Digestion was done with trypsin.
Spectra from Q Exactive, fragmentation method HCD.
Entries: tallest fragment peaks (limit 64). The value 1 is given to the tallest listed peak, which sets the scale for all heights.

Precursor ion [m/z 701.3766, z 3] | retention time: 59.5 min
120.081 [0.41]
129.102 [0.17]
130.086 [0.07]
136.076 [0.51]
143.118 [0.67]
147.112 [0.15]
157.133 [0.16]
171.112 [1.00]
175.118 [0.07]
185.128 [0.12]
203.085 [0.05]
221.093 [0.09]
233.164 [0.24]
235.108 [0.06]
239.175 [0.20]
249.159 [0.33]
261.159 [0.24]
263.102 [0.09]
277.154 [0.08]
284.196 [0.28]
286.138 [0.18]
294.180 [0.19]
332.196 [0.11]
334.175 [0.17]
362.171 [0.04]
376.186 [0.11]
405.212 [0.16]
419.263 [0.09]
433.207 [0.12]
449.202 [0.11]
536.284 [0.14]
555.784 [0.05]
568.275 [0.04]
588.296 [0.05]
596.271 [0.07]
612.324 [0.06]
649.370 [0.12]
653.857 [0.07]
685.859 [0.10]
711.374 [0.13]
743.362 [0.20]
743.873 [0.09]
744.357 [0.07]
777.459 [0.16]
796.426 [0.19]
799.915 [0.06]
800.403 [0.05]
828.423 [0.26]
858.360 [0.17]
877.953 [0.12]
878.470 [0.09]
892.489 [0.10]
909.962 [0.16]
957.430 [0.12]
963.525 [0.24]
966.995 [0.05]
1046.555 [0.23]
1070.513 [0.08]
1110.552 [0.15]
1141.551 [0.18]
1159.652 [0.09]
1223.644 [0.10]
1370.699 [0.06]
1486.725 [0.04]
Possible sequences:
1. VALYGIDFLM[Oxidation]ADKLNQFK - 0.90
Modified residues: oxidation on M10 | Formula: C98H152N22O27S | Calculated mass: 2101.0918 Da
Ion assignments: 120.081 -> immonium F; 129.102 -> y1-H2O; 130.086 -> y1-NH3; 136.076 -> immonium Y; 143.118 -> a2; 147.112 -> y1; 157.133 -> int(AL-CO); 171.112 -> b2; 185.128 -> int(AL); 221.093 -> int(YG); 233.164 -> int(FL-CO); 235.108 -> int(DF-CO); 261.159 -> int(FL); 263.102 -> int(DF); 277.154 -> y2-NH3; 284.196 -> b3; 286.138 -> int(GID); 294.180 -> y2; 334.175 -> int(LYG); 376.186 -> int(IDF); 405.212 -> y3-NH3; 433.207 -> int(GIDF); 449.202 -> int(YGID); 536.284 -> y4; 555.784 -> y9(2+); 612.324 -> y10(2+); 649.370 -> y5; 653.857 -> y11-CH4SO(2+); 685.859 -> y11(2+); 777.459 -> y6; 796.426 -> y14-CH4SO(2+); 799.915 -> y13(2+); 828.423 -> y14(2+); 877.953 -> y15-CH4SO(2+); 892.489 -> y7; 909.962 -> y15(2+); 963.525 -> y8; 1046.555 -> y9-CH4SO; 1110.552 -> y9; 1159.652 -> y10-CH4SO; 1223.644 -> y10; 1370.699 -> y11